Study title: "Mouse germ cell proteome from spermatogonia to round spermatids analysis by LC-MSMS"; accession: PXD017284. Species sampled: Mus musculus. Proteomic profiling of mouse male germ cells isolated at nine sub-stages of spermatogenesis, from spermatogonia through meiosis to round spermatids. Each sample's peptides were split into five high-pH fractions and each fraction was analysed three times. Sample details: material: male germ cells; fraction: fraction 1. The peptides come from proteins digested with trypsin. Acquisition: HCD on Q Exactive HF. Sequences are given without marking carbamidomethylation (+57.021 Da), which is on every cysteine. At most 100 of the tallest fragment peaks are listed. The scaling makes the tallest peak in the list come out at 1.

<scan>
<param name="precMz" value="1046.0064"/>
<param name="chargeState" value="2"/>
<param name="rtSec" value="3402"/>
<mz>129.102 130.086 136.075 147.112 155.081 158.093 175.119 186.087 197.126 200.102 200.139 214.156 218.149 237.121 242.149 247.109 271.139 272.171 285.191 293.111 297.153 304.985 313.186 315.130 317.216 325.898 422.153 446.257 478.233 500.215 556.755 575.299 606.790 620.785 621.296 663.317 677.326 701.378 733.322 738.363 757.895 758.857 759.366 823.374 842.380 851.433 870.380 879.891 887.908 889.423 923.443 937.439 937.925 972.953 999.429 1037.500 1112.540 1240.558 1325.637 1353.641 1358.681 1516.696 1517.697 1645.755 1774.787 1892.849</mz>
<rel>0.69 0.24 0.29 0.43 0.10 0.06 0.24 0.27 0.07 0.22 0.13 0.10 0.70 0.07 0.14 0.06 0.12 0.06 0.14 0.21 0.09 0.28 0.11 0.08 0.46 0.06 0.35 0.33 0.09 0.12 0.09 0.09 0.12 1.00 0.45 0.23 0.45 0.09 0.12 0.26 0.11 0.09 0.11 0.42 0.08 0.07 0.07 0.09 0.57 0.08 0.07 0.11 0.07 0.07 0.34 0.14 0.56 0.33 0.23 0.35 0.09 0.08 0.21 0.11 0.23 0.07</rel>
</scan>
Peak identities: 129.10 y1-H2O, 130.09 y1-NH3, 136.08 immonium Y, 147.11 y1, 158.09 a2, 186.09 b2, 200.14 y2-H2O, 214.16 internal IQ-CO, 218.15 y2, 242.15 internal IQ, 293.11 internal YE, 315.13 b3, 317.22 y3, 422.15 internal YEE, 446.26 y4, 500.22 b8²⁺, 556.76 b9²⁺, 575.30 y5, 620.79 b10²⁺, 677.33 b11²⁺, 733.32 b6, 738.36 y6, 757.90 y12²⁺, 758.86 b12²⁺, 823.37 b13²⁺, 842.38 a7, 851.43 y7, 870.38 b7, 887.91 b14²⁺, 937.44 b15²⁺, 972.95 b16²⁺, 999.43 b8, 1037.50 precursor-NH3²⁺, 1240.56 b10, 1353.64 b11, 1358.68 y11, 1516.70 b12, 1645.76 b13, 1774.79 b14
Candidate: NAEFDRHEIQIYEEVAK
Est. probability: 99%
Theoretical neutral mass: 2090.0069 Da | Precursor error: -4.1 ppm | Matched intensity: 71% | Source protein: Protein PALS2 (Pals2, Q9JLB0) | Protein positions: 329-345 | Taxon: Mus musculus | Stretches of unproven order: N1-A2, F4-D5